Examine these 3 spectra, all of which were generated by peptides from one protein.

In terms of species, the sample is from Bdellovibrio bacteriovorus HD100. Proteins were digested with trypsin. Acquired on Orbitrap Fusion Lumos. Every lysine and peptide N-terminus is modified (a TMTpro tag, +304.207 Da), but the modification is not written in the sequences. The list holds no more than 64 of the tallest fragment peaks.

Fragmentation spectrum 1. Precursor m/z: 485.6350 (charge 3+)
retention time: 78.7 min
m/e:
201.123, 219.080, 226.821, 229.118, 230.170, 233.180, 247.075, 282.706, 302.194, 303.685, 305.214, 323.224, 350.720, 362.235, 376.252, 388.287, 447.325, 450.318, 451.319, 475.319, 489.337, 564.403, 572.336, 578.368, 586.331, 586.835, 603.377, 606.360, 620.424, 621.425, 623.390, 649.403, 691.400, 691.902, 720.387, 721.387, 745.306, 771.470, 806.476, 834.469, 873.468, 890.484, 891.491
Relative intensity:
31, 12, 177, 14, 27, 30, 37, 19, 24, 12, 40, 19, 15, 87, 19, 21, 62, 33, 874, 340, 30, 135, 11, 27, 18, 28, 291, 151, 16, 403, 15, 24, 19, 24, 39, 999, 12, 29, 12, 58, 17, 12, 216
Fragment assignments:
451.319: y(1) +K
564.403: y(2) +I
282.706: y(2)²⁺
621.425: y(3) +G
362.235: b(1) +G
475.319: b(2) +L
606.360: b(3) +M
721.387: b(4) +D
834.469: b(5) +I
891.491: b(6) +G
447.325: a(2)
578.368: a(3)
806.476: a(5)
201.123: int. DI-CO
219.080: int. MD-CO
229.118: int. DI
247.075: int. MD
305.214: whole tag
Candidates: {"GLMDIGIK": "99%"}

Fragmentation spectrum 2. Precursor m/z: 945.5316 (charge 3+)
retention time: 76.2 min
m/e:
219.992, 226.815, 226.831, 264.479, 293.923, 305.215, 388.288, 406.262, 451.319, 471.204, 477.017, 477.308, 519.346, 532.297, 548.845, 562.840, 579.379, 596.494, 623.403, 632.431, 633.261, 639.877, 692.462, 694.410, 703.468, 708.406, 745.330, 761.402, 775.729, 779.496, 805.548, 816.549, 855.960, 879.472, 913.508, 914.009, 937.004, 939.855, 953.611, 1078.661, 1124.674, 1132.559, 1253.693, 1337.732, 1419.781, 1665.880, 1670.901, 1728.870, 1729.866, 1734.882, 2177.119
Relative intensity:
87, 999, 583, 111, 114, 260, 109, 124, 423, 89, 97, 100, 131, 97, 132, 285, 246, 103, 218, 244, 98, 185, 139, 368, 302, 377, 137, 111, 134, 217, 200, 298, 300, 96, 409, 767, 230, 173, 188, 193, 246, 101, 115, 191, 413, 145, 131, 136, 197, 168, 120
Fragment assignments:
451.319: y(1) +K
579.379: y(2) +Q
692.462: y(3) +L
805.548: y(4) +L
1078.661: y(6) +WS
1419.781: y(9) +PED
855.960: y(12)²⁺ +PGH
406.262: b(1) +T
519.346: b(2) +I
632.431: b(3) +I
703.468: b(4) +A
816.549: b(5) +L
953.611: b(6) +H
477.308: b(6)²⁺
1124.674: b(8) +GN
562.840: b(8)²⁺
639.877: b(10)²⁺ +PG
708.406: b(11)²⁺ +H
939.855: precursor-NH3³⁺
633.261: int. PGHPED
305.215: whole tag
Candidates: {"TIIALHGNPGHPEDWSLLQK": "99%"}

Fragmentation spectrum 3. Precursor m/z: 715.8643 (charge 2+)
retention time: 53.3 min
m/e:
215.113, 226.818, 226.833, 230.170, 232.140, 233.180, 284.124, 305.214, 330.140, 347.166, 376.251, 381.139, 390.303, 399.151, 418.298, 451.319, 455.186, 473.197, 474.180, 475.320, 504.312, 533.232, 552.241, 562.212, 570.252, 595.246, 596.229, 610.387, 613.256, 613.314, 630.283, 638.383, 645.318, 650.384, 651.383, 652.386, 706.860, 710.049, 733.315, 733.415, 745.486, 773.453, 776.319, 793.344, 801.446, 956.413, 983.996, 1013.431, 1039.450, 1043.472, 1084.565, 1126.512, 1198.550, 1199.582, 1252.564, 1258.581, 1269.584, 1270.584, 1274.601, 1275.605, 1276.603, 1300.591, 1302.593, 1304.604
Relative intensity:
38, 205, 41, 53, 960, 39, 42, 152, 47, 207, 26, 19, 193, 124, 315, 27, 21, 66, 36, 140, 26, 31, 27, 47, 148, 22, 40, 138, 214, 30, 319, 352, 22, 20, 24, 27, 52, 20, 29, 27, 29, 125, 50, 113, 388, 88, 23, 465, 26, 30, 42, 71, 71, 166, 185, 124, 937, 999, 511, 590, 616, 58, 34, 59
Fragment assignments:
232.140: y(2) +GR
347.166: y(3) +D
533.232: y(5) +GE
630.283: y(6) +P
793.344: y(7) +Y
956.413: y(8) +Y
1013.431: y(9) +G
418.298: b(1) +I
475.320: b(2) +G
638.383: b(3) +Y
801.446: b(4) +Y
1084.565: b(7) +PGE
1199.582: b(8) +D
215.113: y(2)-NH3
330.140: y(3)-NH3
613.256: y(6)-NH3
776.319: y(7)-NH3
390.303: a(1)
610.387: a(3)
773.453: a(4)
706.860: precursor-H2O²⁺
284.124: int. PGE
399.151: int. PGED
305.214: whole tag
Candidates: {"IGYYPGEDGR": "99%"}

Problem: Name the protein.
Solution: AMP-ligase (Bd3151, Q6MIK4).

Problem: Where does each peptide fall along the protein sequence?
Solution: TIIALHGNPGHPEDWSLLQK (3-22), IGYYPGEDGR (239-248), GLMDIGIK (307-314).

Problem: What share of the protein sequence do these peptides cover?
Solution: 38 of the 805 residues, or 5%.